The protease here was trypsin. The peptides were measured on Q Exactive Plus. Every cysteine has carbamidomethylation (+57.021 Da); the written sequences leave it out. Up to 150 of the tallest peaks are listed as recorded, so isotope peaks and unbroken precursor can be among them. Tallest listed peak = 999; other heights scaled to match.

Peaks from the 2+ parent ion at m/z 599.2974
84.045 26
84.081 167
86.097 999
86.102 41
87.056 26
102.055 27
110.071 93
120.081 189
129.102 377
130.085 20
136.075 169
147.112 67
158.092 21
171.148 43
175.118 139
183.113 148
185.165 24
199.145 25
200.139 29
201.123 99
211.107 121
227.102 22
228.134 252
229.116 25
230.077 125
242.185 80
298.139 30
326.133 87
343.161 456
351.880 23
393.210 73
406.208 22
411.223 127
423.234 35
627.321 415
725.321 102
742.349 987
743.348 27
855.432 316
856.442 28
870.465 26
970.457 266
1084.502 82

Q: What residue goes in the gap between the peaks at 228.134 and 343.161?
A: Peak-to-peak difference 115.027; matches aspartate (D), residue mass 115.027.

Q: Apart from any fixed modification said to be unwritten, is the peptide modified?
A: None.

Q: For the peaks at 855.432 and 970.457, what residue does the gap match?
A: Gap: 115.025 | Match: aspartate (D) | Residue mass: 115.027

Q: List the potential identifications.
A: LNDIDGFFTR
How sure: 0.99

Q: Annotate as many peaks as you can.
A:
- 175.118: y1+
- 423.234: y3+
- 627.321: y5+
- 742.349: y6+
- 855.432: y7+
- 970.457: y8+
- 1084.502: y9+
- 228.134: b2+
- 343.161: b3+
- 158.092: y1-NH3+
- 406.208: y3-NH3+
- 725.321: y6-NH3+
- 211.107: b2-NH3+
- 326.133: b3-NH3+
- 200.139: a2+
- 201.123: int DI-CO
- 229.116: int DI
- 230.077: int ND
- 86.097: imm L/I
- 87.056: imm N
- 120.081: imm F
- 743.348: y6+ isotope
- 856.442: y7+ isotope

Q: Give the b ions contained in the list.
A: b2 and b3.